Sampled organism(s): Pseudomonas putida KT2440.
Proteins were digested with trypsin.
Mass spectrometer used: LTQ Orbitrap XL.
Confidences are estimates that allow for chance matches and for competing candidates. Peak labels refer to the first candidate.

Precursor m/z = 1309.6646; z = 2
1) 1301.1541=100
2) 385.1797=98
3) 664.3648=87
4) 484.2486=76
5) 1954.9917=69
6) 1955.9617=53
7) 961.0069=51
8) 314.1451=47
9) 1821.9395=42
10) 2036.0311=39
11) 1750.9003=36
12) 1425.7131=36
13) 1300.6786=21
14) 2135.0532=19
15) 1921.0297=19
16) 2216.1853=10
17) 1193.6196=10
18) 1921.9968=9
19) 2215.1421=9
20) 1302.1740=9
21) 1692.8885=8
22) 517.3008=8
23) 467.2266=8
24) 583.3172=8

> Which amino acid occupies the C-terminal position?
Lysine (K)

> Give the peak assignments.
517.3008,y4
664.3648,y5 +F
1193.6196,y10
1750.9003,y14
1821.9395,y15 +A
1921.0297,y16 +V
961.0069,y16 2+
2036.0311,y17 +D
2135.0532,y18 +V
314.1451,b3 +NAQ
385.1797,b4 +A
484.2486,b5 +V
583.3172,b6 +V
1425.7131,b13
1692.8885,b16 +PAV
1954.9917,b18 +FD
2215.1421,b20 +FL
2216.1853,y19-H2O
467.2266,b5-NH3
1300.6786,parent-H2O 2+
1301.1541,parent-NH3 2+

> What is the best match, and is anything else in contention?
NAQAVVDVASWQRPAVFDFLQEK - 90%

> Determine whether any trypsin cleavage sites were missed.
Zero.

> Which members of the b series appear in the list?
b3, b4, b5, b6, b13, b16, b18 and b20.

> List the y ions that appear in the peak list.
y4, y5, y10, y14, y15, y16, y17 and y18.